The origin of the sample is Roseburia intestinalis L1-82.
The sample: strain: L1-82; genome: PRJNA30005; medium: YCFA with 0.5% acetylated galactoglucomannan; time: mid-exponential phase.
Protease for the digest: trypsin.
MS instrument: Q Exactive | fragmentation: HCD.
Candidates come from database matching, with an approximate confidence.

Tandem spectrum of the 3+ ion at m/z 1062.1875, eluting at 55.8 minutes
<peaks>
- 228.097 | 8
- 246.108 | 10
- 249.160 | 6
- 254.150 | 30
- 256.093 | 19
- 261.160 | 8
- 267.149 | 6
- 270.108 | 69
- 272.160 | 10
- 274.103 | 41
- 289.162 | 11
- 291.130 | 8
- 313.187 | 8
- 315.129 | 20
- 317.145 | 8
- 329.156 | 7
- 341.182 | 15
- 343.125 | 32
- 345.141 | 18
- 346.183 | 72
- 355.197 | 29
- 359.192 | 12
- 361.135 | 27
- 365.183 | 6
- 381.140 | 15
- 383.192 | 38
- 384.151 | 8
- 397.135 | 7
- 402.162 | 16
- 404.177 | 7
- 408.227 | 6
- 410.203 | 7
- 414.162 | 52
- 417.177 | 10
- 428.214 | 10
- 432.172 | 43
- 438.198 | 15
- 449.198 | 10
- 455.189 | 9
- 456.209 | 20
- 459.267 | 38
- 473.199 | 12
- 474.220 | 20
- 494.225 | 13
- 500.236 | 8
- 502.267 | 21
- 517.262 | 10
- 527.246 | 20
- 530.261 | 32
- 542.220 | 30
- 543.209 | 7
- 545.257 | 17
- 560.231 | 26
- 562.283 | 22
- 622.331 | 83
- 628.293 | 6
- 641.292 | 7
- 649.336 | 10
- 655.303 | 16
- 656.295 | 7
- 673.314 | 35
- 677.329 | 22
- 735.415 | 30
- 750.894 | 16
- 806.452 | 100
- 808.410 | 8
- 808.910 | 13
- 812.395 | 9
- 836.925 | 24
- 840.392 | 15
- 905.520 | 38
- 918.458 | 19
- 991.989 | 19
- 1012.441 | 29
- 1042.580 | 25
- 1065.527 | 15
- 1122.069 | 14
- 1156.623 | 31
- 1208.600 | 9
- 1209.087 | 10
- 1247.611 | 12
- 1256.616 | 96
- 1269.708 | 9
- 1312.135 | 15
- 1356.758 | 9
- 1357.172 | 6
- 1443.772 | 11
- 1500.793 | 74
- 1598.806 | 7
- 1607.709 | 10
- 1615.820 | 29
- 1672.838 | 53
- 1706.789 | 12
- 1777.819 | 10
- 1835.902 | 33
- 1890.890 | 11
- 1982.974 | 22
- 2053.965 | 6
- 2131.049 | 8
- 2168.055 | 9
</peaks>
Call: ISASDAQPGDLFFYGN[Deamidated]GSSINHVAIYIGGGR (prob. 0.99)
Mods: deamidation on N16
Formula: C142H210N38O46
Precursor error: +4.6 ppm
Intensity explained: 70%
Bond coverage: 23 of 30
Order not fixed by the main ion series: I1-A3, P8-D10, G29-R31
Peak identities: y8 = 806.452 | y24 2+ = 1256.616 | y6 = 622.331 | y15 = 1500.793 | y4 = 346.183 | int(PGD) = 270.108 | y17 = 1672.838 | int(ASD) = 274.103 | int(PGDL) = 383.192 | y9 = 905.520 | y5 = 459.267 | b7 = 673.314 | y18 = 1835.902 | int(PGDLF) = 530.261 | y11 = 1156.623 | y7 = 735.415 | b3-H2O = 254.150 | y16 = 1615.820 | int(SASD) = 361.135 | y10 = 1042.580 | y17 2+ = 836.925 | int(PGDLFF) = 677.329 | y19 = 1982.974 | b6-H2O = 527.246 | b5 = 474.220 | b5-H2O = 456.209 | int(DAQ) = 315.129 | int(ASD-H2O) = 256.093 | y18 2+ = 918.458 | y19 2+ = 991.989 | int(ASDA) = 345.141 | b6 = 545.257 | y15 2+ = 750.894 | b7-H2O = 655.303 | int(SDAQ) = 402.162 | y20 2+ = 1065.527 | y25-NH3 2+ = 1312.135 | b4-H2O = 341.182 | y21 2+ = 1122.069 | y16 2+ 13C = 808.910 | y24-H2O 2+ = 1247.611 | b4 = 359.192 | y3 = 289.162 | y14 = 1443.772 | a6 = 517.262 | int(SAS) = 246.108 | b3 = 272.160 | y12 = 1269.708 | int(SAS-H2O) = 228.097 | int(LF) = 261.160 | y16 2+ = 808.410 | y16-NH3 = 1598.806 | y4-NH3 = 329.156 | int(LFF) = 408.227